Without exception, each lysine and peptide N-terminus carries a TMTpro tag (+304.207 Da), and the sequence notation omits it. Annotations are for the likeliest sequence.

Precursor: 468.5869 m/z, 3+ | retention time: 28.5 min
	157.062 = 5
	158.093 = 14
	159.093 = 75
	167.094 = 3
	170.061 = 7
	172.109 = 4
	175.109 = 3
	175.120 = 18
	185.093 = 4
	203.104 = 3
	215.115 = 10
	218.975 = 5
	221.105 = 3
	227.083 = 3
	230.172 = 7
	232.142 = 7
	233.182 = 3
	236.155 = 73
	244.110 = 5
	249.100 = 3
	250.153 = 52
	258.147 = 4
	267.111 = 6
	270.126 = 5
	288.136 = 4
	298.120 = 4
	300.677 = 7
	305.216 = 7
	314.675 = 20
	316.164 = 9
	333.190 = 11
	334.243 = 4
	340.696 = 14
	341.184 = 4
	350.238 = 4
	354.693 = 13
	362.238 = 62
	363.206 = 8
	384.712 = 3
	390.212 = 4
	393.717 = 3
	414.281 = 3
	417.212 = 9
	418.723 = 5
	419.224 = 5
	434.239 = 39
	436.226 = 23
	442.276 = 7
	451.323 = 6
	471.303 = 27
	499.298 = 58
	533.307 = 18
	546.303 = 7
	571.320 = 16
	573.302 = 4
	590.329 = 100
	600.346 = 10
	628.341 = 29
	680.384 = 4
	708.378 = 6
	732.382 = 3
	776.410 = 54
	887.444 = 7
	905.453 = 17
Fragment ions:
158.09: y1-17
159.09: imm. W
175.11: internal TT-28
175.12: y1
185.09: internal TT-18
203.10: internal TT
215.12: y2-17
232.14: y2
244.11: internal WG
249.10: internal HE-18
250.15: b2^2
258.15: internal GVT
267.11: internal HE
305.22: whole tag
314.68: b3^2
316.16: y3-17
333.19: y3
334.24: a1
362.24: b1
417.21: y4-17
434.24: y4
436.23: b5^2
471.30: a2
499.30: b2
533.31: y5
573.30: y6-17
590.33: y6
600.35: a3
628.34: b3
776.41: y7
887.44: y8-18
905.45: y8
First choice: GHEWGVTTGR
Confidence in the match: secure, 99%
Precursor mass error: +7.9 ppm; Matched intensity: 74%; Backbone bonds with an ion: 9 of 9; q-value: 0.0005; Species: Mus musculus; Measured neutral mass: 1402.739 Da; Stretches of unproven order: none

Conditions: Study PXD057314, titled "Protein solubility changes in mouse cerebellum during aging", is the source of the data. Origin (species): Mus musculus. Experimental condition: run type: fraction series; material: cerebellum; fraction: 64. The digesting enzyme was trypsin. MS instrument: Orbitrap Exploris 480 | fragmentation: HCD.